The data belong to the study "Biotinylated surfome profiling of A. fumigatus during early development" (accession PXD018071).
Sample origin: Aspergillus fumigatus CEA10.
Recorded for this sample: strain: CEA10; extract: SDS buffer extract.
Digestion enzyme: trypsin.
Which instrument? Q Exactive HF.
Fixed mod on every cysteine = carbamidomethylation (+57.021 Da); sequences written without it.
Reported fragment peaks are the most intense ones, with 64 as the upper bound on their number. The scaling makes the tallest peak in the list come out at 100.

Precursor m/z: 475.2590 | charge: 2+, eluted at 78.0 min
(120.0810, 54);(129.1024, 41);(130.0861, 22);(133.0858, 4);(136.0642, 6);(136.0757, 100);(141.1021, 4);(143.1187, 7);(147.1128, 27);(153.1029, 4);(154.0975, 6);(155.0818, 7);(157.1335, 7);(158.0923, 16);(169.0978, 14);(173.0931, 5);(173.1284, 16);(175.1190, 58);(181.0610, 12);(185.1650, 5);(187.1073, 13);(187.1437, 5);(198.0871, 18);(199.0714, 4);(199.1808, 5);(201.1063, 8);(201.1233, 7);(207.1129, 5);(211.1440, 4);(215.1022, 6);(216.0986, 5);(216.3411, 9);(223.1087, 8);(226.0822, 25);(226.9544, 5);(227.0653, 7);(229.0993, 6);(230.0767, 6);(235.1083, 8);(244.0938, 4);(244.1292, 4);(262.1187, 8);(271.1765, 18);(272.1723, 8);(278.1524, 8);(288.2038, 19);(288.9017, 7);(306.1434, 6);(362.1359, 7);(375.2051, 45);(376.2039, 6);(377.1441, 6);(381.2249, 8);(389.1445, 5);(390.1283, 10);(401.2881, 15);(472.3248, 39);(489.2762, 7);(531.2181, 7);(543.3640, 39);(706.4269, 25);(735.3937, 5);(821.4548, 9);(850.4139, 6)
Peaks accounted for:
- Imm-Y, 136.0757
- y(1)-NH3, 158.0923
- y(1), 175.1190
- YA-CO internal, 207.1129
- a(2), 216.0986
- b(2)-H2O, 226.0822
- b(2)-NH3, 227.0653
- YA internal, 235.1083
- b(2), 244.0938
- y(2)-NH3, 271.1765
- y(2), 288.2038
- YAA internal, 306.1434
- b(3)-H2O, 389.1445
- b(3)-NH3, 390.1283
- y(3), 401.2881
- y(4), 472.3248
- b(5)-H2O, 531.2181
- y(5), 543.3640
- y(6), 706.4269
- y(7), 821.4548
Proposed peptide: QDYAAILR 99%
Formula: C42H68N12O13; Calculated monoisotopic mass: 948.5029 Da; Precursor error: +0.6 ppm; Bond coverage: 7 of 7; Protein match: Translation elongation factor eEF-1 subunit gamma (KXV57_000840, A0A229XS32); Protein positions: 93-100; Taxon: Aspergillus fumigatus; Order taken from the database: none